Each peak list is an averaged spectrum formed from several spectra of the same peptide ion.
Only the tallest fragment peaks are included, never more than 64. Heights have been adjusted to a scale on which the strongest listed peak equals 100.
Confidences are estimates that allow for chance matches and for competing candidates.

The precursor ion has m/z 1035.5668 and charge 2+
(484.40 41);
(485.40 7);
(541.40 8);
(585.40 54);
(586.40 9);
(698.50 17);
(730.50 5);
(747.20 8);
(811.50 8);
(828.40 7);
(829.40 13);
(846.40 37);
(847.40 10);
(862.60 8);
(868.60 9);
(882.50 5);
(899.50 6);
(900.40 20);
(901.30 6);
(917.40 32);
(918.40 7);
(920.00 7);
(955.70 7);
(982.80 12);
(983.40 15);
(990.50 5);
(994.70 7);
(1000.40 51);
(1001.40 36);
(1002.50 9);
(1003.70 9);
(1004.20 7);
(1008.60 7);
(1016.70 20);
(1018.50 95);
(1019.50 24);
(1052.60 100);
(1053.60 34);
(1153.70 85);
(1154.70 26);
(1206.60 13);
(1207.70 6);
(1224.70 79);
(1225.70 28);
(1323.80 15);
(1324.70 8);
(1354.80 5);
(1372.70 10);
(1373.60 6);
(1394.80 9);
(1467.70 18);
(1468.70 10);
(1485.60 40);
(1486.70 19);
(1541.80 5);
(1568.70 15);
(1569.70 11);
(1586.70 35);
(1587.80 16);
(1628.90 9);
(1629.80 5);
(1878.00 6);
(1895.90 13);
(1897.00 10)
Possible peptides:
#1 NVDISM[Oxidation]AVATPSGLITPVIR, 0.99
Elemental formula: C90H156N24O29S
Monoisotopic mass: 2069.1191 Da
Protein: Dihydrolipoyllysine-residue acetyltransferase component of pyruvate dehydrogenase complex, mitochondrial (lat1, O59816)
Protein's organism: Schizosaccharomyces pombe
Order not shown by the fragments: N1-I4, P17-I19
Annotated peaks:
(484.40 41) (y4);
(485.40 7) (y4 iso1);
(541.40 8) (unassigned);
(585.40 54) (y5);
(586.40 9) (y5 iso1);
(698.50 17) (y6);
(730.50 5) (b7-17);
(747.20 8) (b7);
(811.50 8) (y7);
(828.40 7) (b8-18);
(829.40 13) (b8-17);
(846.40 37) (b8);
(847.40 10) (b8 iso1);
(862.60 8) (y17-18(2+));
(868.60 9) (y8);
(882.50 5) (unassigned);
(899.50 6) (b9-18);
(900.40 20) (b9-17);
(901.30 6) (b9-17 iso1);
(917.40 32) (b9);
(918.40 7) (b9 iso1);
(920.00 7) (y18-18(2+));
(955.70 7) (y9);
(982.80 12) (unassigned);
(983.40 15) (unassigned);
(990.50 5) (a10);
(994.70 7) (unassigned);
(1000.40 51) (b10-18);
(1001.40 36) (b10-18 iso1);
(1002.50 9) (unassigned);
(1003.70 9) (unassigned);
(1004.20 7) (unassigned);
(1008.60 7) (unassigned);
(1016.70 20) (unassigned);
(1018.50 95) (b10);
(1019.50 24) (b10 iso1);
(1052.60 100) (y10);
(1053.60 34) (y10 iso1);
(1153.70 85) (y11);
(1154.70 26) (y11 iso1);
(1206.60 13) (unassigned);
(1207.70 6) (unassigned);
(1224.70 79) (y12);
(1225.70 28) (y12 iso1);
(1323.80 15) (y13);
(1324.70 8) (y13 iso1);
(1354.80 5) (b14-18);
(1372.70 10) (b14);
(1373.60 6) (b14 iso1);
(1394.80 9) (y14);
(1467.70 18) (b15-18);
(1468.70 10) (unassigned);
(1485.60 40) (unassigned);
(1486.70 19) (unassigned);
(1541.80 5) (y15);
(1568.70 15) (b16-18);
(1569.70 11) (b16-18 iso1);
(1586.70 35) (b16);
(1587.80 16) (b16 iso1);
(1628.90 9) (y16);
(1629.80 5) (y16 iso1);
(1878.00 6) (b19-18);
(1895.90 13) (b19);
(1897.00 10) (b19 iso1)

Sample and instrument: The sample under study is from Schizosaccharomyces pombe. Fragmentation used: CID. Fragment tolerance: 0.5 m/z.